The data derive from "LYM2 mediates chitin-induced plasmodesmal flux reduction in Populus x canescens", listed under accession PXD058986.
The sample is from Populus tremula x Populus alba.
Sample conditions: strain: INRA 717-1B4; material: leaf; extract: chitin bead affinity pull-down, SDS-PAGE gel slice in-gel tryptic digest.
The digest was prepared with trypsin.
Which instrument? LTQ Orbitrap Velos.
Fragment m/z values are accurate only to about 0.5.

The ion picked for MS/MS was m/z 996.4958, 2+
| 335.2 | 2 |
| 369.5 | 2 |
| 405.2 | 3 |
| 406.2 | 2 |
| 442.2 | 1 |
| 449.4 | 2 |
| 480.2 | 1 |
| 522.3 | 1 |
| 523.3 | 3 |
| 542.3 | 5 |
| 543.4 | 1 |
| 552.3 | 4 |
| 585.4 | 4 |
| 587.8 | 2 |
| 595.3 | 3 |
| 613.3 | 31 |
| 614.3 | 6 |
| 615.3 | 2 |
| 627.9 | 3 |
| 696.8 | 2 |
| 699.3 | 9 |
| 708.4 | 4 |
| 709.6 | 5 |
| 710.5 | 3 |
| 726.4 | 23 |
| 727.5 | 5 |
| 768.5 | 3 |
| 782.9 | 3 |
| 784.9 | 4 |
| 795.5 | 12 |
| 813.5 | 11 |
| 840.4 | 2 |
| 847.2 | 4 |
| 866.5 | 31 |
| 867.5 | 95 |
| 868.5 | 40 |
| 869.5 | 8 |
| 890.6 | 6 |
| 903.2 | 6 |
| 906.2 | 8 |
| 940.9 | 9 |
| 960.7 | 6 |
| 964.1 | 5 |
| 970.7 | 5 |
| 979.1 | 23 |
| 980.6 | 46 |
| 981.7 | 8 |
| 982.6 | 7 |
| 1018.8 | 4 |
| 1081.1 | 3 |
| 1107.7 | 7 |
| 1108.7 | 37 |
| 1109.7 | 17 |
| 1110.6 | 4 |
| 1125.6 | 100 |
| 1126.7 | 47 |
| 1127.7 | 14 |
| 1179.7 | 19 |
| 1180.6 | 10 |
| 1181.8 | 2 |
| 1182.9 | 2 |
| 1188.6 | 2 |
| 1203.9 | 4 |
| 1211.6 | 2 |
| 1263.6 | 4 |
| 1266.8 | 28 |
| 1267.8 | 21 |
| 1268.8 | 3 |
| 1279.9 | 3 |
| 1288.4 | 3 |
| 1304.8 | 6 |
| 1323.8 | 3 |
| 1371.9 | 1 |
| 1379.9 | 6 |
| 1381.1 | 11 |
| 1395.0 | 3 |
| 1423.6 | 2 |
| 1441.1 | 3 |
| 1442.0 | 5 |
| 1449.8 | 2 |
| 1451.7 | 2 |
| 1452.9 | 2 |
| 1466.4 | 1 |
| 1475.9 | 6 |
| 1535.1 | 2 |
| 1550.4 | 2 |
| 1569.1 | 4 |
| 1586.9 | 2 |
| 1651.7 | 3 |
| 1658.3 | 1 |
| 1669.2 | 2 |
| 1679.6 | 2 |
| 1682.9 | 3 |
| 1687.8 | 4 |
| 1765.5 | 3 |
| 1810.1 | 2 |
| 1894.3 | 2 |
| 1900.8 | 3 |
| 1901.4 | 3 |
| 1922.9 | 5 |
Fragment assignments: 542.3: b5 | 543.4: b5 iso1 | 552.3: y5 | 585.4: a6 | 595.3: b6-H2O | 613.3: b6 | 614.3: b6 iso1 | 699.3: y6 | 708.4: b7-H2O | 709.6: b7-NH3 | 710.5: b7-NH3 iso1 | 726.4: b7 | 727.5: b7 iso1 | 795.5: b8-H2O | 813.5: b8 | 847.2: y16^2 | 866.5: b9-H2O | 867.5: y8 | 868.5: y8 iso1 | 890.6: y17^2 | 980.6: y9 | 981.7: y9 iso1 | 1107.7: b11-H2O | 1108.7: y10 | 1109.7: y10 iso1 | 1125.6: b11 | 1126.7: b11 iso1 | 1179.7: y11 | 1180.6: y11 iso1 | 1266.8: y12 | 1267.8: y12 iso1 | 1379.9: y13 | 1687.8: b16
Potential peptides: {"(+27.99)-LASQNALSAQLPAFC(+57.02)SSAK": "good"}
Mods: formylation on the N-terminus and carbamidomethylation on C15
Formula: C85H138N24O29S
Intensity explained: 72%
Cleavages seen: 12 of 18
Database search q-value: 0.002
Source protein: Putative polygalacturonase non-catalytic subunit (D5086_0000131040, A0A4U5Q728)
Position in protein: 80-98
Neutral mass: 1990.977 Da